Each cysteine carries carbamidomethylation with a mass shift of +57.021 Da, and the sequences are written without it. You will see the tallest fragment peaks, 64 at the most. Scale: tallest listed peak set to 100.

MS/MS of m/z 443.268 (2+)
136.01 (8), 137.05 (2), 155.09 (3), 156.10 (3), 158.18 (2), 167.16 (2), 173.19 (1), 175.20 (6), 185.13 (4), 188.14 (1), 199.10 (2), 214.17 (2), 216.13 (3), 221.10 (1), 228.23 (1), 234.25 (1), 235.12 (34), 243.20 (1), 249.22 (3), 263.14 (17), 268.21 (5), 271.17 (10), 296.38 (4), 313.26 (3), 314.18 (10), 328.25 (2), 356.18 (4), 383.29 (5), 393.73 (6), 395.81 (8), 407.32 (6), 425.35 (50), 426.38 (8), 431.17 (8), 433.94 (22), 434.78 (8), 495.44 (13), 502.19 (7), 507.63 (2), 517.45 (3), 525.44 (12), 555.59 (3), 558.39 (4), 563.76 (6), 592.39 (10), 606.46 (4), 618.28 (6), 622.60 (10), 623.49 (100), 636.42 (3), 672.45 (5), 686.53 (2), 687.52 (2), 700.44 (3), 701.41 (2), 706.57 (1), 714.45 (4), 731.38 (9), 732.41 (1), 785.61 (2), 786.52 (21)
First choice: VYQNIIK(+8)
Probability correct: 99%
Monoisotopic mass: 884.5211 Da; Bonds covered: 5 of 6; Measured neutral mass: 884.521 Da
Peaks accounted for: 623.49 = y(5), 235.12 = a(2), 786.52 = y(6), 263.14 = b(2), 495.44 = y(4), 731.38 = b(6), 136.01 = imm Y, 618.28 = b(5), 268.21 = y(2), 606.46 = y(5)-NH3, 714.45 = b(6)-NH3, 155.09 = y(1), 732.41 = b(6) isotope

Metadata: Sample source (organism): Staphylococcus aureus subsp. aureus str. Newman. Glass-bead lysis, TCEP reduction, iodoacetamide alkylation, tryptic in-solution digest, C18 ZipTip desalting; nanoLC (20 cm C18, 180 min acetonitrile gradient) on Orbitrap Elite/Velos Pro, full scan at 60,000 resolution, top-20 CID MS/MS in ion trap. Sample details: strain: Newman; material: cells; medium: chemically defined medium without methionine; treatment: methionine addition after methionine deprivation; dose: 10 mM methionine. Cleaved with trypsin. Fragment tolerance: 0.5 m/z.